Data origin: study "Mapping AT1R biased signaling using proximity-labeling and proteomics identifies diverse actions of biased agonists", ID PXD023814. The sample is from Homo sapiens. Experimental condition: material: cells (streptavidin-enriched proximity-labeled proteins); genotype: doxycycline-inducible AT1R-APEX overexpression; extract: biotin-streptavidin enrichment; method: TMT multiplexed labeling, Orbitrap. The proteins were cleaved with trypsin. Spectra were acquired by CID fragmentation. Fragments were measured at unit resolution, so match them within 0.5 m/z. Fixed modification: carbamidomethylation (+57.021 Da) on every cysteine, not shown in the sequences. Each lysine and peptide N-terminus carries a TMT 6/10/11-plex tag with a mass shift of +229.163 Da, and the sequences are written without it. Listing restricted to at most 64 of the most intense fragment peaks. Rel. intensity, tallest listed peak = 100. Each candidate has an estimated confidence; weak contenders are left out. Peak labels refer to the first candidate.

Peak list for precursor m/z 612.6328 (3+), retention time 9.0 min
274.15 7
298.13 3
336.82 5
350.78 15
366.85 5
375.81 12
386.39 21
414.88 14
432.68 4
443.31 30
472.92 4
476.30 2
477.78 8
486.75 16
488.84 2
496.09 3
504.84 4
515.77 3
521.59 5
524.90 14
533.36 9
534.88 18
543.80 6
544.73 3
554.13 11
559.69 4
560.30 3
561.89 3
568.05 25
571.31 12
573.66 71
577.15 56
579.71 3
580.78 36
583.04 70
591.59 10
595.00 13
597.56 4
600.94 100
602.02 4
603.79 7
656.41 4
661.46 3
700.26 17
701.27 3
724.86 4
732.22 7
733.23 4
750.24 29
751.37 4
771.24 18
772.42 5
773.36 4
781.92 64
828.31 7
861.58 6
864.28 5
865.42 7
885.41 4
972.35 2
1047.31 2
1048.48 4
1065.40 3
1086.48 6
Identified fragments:
m/z 274.15: y3 +PSA
m/z 750.24: y8
m/z 375.81: y8^2
m/z 864.28: y9 +N
m/z 432.68: y9^2
m/z 476.30: y10^2 +S
m/z 504.84: y11^2 +G
m/z 1065.40: y12 +G
m/z 533.36: y12^2
m/z 600.94: b4
m/z 700.26: b5 +V
m/z 350.78: b5^2
m/z 771.24: b6 +A
m/z 828.31: b7 +G
m/z 414.88: b7^2
m/z 885.41: b8 +G
m/z 443.31: b8^2
m/z 972.35: b9 +S
m/z 486.75: b9^2
m/z 1086.48: b10 +N
m/z 543.80: b10^2
m/z 724.86: b14^2
m/z 781.92: b15^2 +N
m/z 732.22: y8-18
m/z 477.78: b9-18^2
m/z 534.88: b10-18^2
m/z 524.90: y5 or y12-17^2
m/z 583.04: b11-18^2 or b4-18
m/z 602.02: b4 isotope
m/z 701.27: b5 isotope
m/z 751.37: y8 isotope
m/z 772.42: b6 isotope
Rank 1: GAQDVAGGSNPGAHNPSA [99%]
Molecular formula: C72[13C]4H119N24[15N]O28; Theoretical neutral mass: 1834.8761 Da; Precursor error: +0.3 ppm; Taxon: Homo sapiens; Neutral mass: 1834.877 Da; Specificity: one end was not made by the enzyme